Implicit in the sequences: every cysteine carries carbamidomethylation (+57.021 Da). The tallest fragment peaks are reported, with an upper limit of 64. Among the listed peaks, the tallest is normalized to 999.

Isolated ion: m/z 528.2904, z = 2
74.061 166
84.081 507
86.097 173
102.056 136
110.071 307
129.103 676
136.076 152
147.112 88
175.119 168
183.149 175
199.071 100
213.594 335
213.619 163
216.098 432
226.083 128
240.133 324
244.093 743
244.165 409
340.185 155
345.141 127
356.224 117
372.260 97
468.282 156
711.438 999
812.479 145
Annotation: 147.112: y1 +K, 244.165: y2 +P, 372.260: y3 +K, 711.438: y6 +PIE, 356.224: y6(2+), 812.479: y7 +T, 244.093: b2 +NE, 345.141: b3 +T, 129.103: y1-H2O, 226.083: b2-H2O, 216.098: a2, 340.185: internal PIE, 468.282: internal PIEK, 74.061: imm T, 84.081: imm K-NH3, 86.097: imm L/I, 102.056: imm E
Plausible peptides: {"NETPIEKPK": "99%"}
PTMs: none
Molecular formula: C46H78N12O16
Monoisotopic mass: 1054.5659 Da
Precursor mass error: +0.4 ppm
Share of listed intensity explained: 75%
Backbone bonds with an ion: 5 of 8
Organism: Dreissena polymorpha
Stretches of unproven order: N1-E2, P4-E6

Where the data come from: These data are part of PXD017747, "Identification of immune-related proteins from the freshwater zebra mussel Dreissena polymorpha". This one is from Dreissena polymorpha. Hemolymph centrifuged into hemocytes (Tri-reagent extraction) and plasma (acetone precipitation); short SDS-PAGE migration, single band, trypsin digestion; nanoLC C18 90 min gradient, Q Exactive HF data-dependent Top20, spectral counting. Digested with trypsin. Which instrument? Q Exactive HF.